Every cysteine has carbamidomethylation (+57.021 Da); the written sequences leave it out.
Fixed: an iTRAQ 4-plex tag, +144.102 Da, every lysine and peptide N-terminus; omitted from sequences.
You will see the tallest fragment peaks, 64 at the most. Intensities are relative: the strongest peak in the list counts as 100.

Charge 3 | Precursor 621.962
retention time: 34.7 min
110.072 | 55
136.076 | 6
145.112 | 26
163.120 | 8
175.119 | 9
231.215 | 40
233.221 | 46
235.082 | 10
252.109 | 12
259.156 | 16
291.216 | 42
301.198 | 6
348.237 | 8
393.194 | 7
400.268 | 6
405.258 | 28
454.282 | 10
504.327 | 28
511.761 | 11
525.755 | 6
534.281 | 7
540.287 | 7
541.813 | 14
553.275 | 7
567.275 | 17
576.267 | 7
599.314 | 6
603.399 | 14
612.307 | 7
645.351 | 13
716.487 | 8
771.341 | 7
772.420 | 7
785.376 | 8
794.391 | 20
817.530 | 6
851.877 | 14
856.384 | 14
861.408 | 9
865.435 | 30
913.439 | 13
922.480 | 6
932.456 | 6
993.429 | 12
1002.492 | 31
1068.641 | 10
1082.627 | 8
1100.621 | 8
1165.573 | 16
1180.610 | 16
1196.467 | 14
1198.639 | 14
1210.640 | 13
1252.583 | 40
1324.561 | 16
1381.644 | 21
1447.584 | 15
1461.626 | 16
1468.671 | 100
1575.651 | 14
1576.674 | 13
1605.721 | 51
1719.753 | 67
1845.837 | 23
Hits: no reliable match
Neutral mass: 1862.864 Da

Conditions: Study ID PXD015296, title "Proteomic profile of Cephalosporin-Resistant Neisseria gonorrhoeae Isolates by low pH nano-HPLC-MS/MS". Sample organism: Neisseria gonorrhoeae. Sample details: material: cells; medium: GC agar; time: 20 h growth; extract: whole-cell lysate, tryptic peptides; itraq channels: reference strain ATCC 49226 (114) and three cephalosporin-resistant clinical isolates (115, 116, 117). Proteolysis was carried out with trypsin. Acquired on Q Exactive.